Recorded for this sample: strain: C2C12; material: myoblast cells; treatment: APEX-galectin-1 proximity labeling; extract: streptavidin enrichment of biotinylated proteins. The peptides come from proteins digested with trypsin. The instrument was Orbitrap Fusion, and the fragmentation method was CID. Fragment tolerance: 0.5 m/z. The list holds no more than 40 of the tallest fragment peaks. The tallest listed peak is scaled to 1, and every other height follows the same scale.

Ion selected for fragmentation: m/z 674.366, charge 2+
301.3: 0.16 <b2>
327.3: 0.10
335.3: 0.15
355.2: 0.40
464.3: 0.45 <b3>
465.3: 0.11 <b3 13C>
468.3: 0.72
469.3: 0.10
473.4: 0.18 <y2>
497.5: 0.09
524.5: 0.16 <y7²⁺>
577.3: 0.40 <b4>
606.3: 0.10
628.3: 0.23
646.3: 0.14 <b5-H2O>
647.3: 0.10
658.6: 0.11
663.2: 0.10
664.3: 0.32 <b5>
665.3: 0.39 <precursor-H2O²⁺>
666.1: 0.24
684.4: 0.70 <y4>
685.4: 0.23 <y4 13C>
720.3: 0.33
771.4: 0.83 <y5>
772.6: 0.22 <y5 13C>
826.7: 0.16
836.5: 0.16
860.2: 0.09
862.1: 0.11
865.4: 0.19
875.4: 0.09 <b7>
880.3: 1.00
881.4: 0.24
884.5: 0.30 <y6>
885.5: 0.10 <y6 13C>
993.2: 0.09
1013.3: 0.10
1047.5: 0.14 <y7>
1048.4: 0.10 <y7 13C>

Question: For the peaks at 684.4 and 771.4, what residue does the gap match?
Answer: It works out to 87.0, which fits serine (S) (residue mass 87.0).

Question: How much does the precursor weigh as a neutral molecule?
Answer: Using (m/z − 1.00728) × 2, the mass is 1346.717 Da.

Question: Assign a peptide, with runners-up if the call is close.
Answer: NWYISPNPK(tmt)
Match probability: 99%

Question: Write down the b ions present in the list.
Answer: b2, b3, b4, b5 and b7.

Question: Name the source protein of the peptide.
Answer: Collagen alpha-1(I) chain (Col1a1, P11087), residues 1300 to 1308.